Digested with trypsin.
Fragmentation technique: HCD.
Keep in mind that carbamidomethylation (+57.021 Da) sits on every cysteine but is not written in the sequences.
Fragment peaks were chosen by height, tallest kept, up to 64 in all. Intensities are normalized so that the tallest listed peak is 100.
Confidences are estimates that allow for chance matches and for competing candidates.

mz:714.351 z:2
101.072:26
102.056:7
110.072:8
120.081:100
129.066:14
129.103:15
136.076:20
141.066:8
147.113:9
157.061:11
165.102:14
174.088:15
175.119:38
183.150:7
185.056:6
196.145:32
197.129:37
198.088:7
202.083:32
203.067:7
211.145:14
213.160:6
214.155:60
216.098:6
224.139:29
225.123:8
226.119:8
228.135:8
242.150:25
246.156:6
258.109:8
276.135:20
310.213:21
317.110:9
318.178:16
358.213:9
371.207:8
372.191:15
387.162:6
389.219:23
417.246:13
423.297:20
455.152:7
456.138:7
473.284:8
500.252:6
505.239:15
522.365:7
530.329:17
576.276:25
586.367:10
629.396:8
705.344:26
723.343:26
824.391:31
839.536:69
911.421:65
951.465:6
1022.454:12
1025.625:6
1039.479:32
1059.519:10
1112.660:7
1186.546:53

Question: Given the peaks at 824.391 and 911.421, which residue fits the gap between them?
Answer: That is a gap of 87.030, so it matches serine (S) (residue mass 87.032).

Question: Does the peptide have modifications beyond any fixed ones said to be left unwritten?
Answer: No, there is none to report.

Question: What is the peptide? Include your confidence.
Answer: QLFQSTFATNDR
Match confidence: firm, 99%

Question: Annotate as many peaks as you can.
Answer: 120.08: imm(F), 911.42: y8+, 214.16: a2+, 1186.55: y10+, 175.12: y1+, 1039.48: y9+, 824.39: y7+, 224.14: b2-H2O+, 101.07: a1+, 723.34: y6+, 242.15: b2+, 576.28: y5+, 389.22: b3+, 276.14: internal FQ, 505.24: y4+, 372.19: b3-NH3+, 1022.45: y9-NH3+, 225.12: b2-NH3+, 371.21: b3-H2O+, 198.09: internal QS-H2O, 500.25: b4-NH3+, 216.10: internal QS, 387.16: y3-NH3+
Likely interfering peptide: NSDSSVPIVLVGNK [z=2] - 147.11: y1+, 202.08: b2+, 317.11: b3+, 318.18: y3+, 417.25: y4+, 530.33: y5+, 629.40: y6+, 839.54: y8+